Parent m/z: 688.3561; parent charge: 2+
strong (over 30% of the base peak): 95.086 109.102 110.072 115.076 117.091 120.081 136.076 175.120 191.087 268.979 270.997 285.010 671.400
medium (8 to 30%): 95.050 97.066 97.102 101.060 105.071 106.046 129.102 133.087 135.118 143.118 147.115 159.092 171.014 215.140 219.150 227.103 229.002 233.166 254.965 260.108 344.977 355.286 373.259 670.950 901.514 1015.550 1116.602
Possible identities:
- VC[Carbamidomethyl]TGGPNTLITSR (fairly high)
Mods: carbamidomethylation on C2 | Precursor error: +3.7 ppm | Cleavages seen: 4 of 12 | Source protein: Cysteine protease YraA (yraA1, A0ABY3YVX8) | Measured neutral mass: 1374.698 Da
Annotation: y1 at 175.120; y10 at 1015.550; y11 at 1116.602; y8 at 901.514; b2 at 260.108

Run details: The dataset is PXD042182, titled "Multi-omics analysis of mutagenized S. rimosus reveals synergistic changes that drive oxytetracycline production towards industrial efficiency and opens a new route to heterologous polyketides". The sample originates from Streptomyces rimosus subsp. rimosus. Sample details: material: cells. Cleavage enzyme: trypsin. Measured on Q Exactive HF. The peak lists were processed by MaxQuant, which moves fragments of known charge to their 1+ m/z.